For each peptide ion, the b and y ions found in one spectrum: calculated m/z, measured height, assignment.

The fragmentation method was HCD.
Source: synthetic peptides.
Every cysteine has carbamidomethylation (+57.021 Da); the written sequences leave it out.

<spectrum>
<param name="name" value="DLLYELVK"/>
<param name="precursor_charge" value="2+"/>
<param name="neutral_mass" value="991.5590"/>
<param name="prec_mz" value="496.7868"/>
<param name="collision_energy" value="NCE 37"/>
<m_z>147.113 229.118 246.181 342.202 359.265 488.308 505.266 651.371 764.455</m_z>
<i>55 87 64 16 54 32 22 100 79</i>
<assignment>"y1" "b2" "y2" "b3" "y3" "y4" "b4" "y5" "y6"</assignment>
</spectrum>

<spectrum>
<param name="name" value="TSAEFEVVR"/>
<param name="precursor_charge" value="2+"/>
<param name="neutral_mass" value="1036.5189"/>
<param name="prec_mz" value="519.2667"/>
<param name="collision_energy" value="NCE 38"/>
<m_z>175.119 189.087 260.124 274.187 325.187 373.256 389.167 502.298 536.235 649.367 778.409 849.446 936.479</m_z>
<i>33 27 5 13 1 29 3 39 1 100 69 93 27</i>
<assignment>"y1" "b2" "b3" "y2" "y5++" "y3" "b4" "y4" "b5" "y5" "y6" "y7" "y8"</assignment>
</spectrum>

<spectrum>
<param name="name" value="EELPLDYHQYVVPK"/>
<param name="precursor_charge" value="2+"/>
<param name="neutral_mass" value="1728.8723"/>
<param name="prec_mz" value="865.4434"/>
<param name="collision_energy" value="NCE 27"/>
<m_z>147.113 244.166 259.092 343.234 372.177 679.859 736.401 870.483 1033.547 1125.521 1148.573 1261.658 1358.710 1387.653 1486.721</m_z>
<i>8 81 31 16 10 100 26 6 7 6 11 5 33 13 33</i>
<assignment>"y1" "y2" "b2" "y3" "b3" "y11++" "y12++" "y7" "y8" "b9" "y9" "y10" "y11" "b11" "b12"</assignment>
</spectrum>

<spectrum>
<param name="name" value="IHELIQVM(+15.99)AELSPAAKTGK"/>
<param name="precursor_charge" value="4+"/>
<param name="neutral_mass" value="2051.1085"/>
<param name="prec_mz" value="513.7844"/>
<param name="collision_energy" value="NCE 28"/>
<m_z>147.113 204.134 251.150 252.661 303.684 305.182 336.706 367.713 380.193 380.222 407.217 417.248 433.277 436.764 440.239 482.926 490.765 493.277 501.285 504.314 526.284 536.803 575.351 583.319 590.805 606.361 610.321 647.347 659.855 672.404 723.885 734.420 759.436 833.488 872.520 1001.563 1072.600</m_z>
<i>8 5 22 2 5 8 47 36 11 10 29 22 6 25 31 3 17 54 30 10 5 100 8 3 4 67 90 7 38 59 4 66 32 26 17 6 7</i>
<assignment>"y1" "y2" "b2" "y5++" "b5++" "y3" "y7++" "b6++" "b3" "y8++" "y12+++" "b7++" "y4" "y9++" "y13+++" "y14+++" "b8++" "b4" "y10++" "y5" "b9++" "y11++" "y6" "b16+++" "b10++" "b5" "y12++" "b11++" "y13++" "y7" "y14++" "b6" "y8" "b7" "y9" "y10" "y11"</assignment>
</spectrum>

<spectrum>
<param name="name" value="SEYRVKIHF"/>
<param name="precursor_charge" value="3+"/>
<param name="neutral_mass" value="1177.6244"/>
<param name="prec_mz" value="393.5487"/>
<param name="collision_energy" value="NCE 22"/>
<m_z>166.086 217.082 303.145 382.208 400.250 416.229 481.782 507.280 536.246 544.324 546.303</m_z>
<i>15 15 3 1 3 2 100 47 1 2 32</i>
<assignment>"y1" "b2" "y2" "b6++" "y6++" "y3" "y7++" "b8++" "b4" "y4" "y8++"</assignment>
</spectrum>

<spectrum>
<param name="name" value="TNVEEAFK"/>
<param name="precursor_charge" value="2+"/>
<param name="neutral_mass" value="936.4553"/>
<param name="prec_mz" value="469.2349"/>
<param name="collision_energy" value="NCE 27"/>
<m_z>147.113 216.098 294.181 315.166 365.218 494.261 623.304 722.372 836.415</m_z>
<i>42 76 16 7 24 40 61 100 20</i>
<assignment>"y1" "b2" "y2" "b3" "y3" "y4" "y5" "y6" "y7"</assignment>
</spectrum>

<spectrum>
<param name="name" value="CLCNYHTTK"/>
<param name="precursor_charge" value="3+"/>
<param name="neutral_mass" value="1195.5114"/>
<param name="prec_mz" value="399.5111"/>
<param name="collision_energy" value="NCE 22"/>
<m_z>147.113 243.637 248.160 274.122 325.169 349.208 382.190 424.663 462.206 475.186 486.267 518.748 525.710 548.196 649.330 763.373</m_z>
<i>5 3 2 14 5 8 13 3 100 2 9 24 2 3 5 4</i>
<assignment>"y1" "y4++" "y2" "b2" "y5++" "y3" "y6++" "b6++" "y7++" "b7++" "y4" "y8++" "b8++" "b4" "y5" "y6"</assignment>
</spectrum>

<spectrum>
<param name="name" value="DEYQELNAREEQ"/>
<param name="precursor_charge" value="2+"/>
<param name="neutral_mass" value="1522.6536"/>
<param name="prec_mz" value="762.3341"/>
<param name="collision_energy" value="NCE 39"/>
<m_z>147.076 245.077 408.140 536.199 561.263 632.300 665.241 746.343 859.427 988.469 1116.528 1119.506 1279.591</m_z>
<i>11 100 15 4 19 31 6 59 73 69 33 3 9</i>
<assignment>"y1" "b2" "b3" "b4" "y4" "y5" "b5" "y6" "y7" "y8" "y9" "b9" "y10"</assignment>
</spectrum>

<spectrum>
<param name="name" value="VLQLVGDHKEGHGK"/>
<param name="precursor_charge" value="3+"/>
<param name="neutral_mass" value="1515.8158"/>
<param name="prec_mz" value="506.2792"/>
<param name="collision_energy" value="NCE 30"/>
<m_z>147.113 204.134 213.160 328.180 341.218 396.709 398.215 454.223 454.302 482.733 527.257 532.268 588.810 652.839 655.352 657.352 709.381 792.411 907.438 964.460 1063.528 1176.612 1176.637</m_z>
<i>7 14 50 1 26 38 10 4 5 36 11 69 100 96 12 1 52 16 4 20 13 3 3</i>
<assignment>"y1" "y2" "b2" "y6++" "b3" "y7++" "y4" "y8++" "b4" "y9++" "y5" "y10++" "y11++" "y12++" "y6" "b12++" "y13++" "y7" "y8" "y9" "y10" "y11" "b11"</assignment>
</spectrum>

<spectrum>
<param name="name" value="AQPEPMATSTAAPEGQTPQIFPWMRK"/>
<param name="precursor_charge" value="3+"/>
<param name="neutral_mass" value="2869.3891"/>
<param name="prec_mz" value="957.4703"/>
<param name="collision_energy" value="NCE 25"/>
<m_z>200.103 297.156 303.214 426.198 432.731 434.254 601.829 652.353 717.386 725.329 744.893 857.940 864.455 893.459 928.977 977.539 1023.017 1073.541 1109.060 1156.530 1174.580 1202.650 1223.106 1287.628 1303.698 1336.154 1488.778 1714.873 1785.911</m_z>
<i>94 3 2 15 2 2 18 4 19 2 4 22 13 12 7 3 15 17 33 3 8 16 100 3 3 97 2 8 2</i>
<assignment>"b2" "b3" "y2" "b4" "y6++" "y3" "y9++" "y10++" "y5" "b7" "y12++" "y14++" "y6" "y15++" "y16++" "y7" "y18++" "y19++" "y20++" "b12" "y21++" "y9" "y22++" "y23++" "y10" "y24++" "y12" "y14" "y15"</assignment>
</spectrum>

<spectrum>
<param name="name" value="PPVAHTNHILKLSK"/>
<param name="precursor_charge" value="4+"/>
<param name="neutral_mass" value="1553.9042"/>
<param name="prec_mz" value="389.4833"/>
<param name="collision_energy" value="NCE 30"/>
<m_z>147.113 174.118 195.113 234.145 238.166 251.642 285.480 294.181 294.708 302.166 323.175 347.229 351.250 351.885 359.188 397.572 403.568 419.779 421.251 427.717 441.263 454.273 470.273 475.324 476.801 484.259 486.624 502.277 527.324 540.801 588.408 595.854 604.849 631.372 680.907 701.492 717.368 838.551 854.427 952.594 967.511 1053.641 1080.595</m_z>
<i>52 2 4 98 2 18 11 14 5 5 3 87 8 3 13 5 2 18 5 100 2 7 22 52 7 16 39 11 17 7 71 25 5 42 23 20 24 6 13 5 2 9 1</i>
<assignment>"y1" "y3++" "b2" "y2" "y4++" "b5++" "b8+++" "b3" "y5++" "b6++" "b9+++" "y3" "y6++" "y9+++" "b7++" "y10+++" "b11+++" "y7++" "y11+++" "b8++" "b12+++" "y12+++" "b13+++" "y4" "y8++" "b9++" "y13+++" "b5" "y9++" "b10++" "y5" "y10++" "b11++" "y11++" "y12++" "y6" "b7" "y7" "b8" "y8" "b9" "y9" "b10"</assignment>
</spectrum>

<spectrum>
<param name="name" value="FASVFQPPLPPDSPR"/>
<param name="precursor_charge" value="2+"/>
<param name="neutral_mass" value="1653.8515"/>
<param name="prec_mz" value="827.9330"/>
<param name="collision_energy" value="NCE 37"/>
<m_z>175.119 219.113 272.172 306.145 359.204 405.213 439.740 474.231 488.267 552.282 552.296 571.283 668.336 680.340 781.420 878.473 975.526 1103.584 1250.653 1349.721</m_z>
<i>5 13 6 13 36 3 1 1 12 1 1 4 33 1 3 20 100 7 11 1</i>
<assignment>"y1" "b2" "y2" "b3" "y3" "b4" "y8++" "y4" "y9++" "b5" "y10++" "y5" "y6" "b6" "y7" "y8" "y9" "y10" "y11" "y12"</assignment>
</spectrum>

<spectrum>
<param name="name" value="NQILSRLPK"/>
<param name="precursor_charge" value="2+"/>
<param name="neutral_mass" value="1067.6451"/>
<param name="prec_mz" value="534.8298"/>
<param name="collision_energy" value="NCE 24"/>
<m_z>147.113 243.109 244.166 356.193 356.709 357.250 413.251 413.779 461.777 477.808 513.351 600.383 712.410 713.467 825.494 826.551</m_z>
<i>1 100 46 43 5 5 5 5 5 14 6 43 8 90 50 97</i>
<assignment>"y1" "b2" "y2" "b3" "b6++" "y3" "b7++" "y7++" "b8++" "y8++" "y4" "y5" "b6" "y6" "b7" "y7"</assignment>
</spectrum>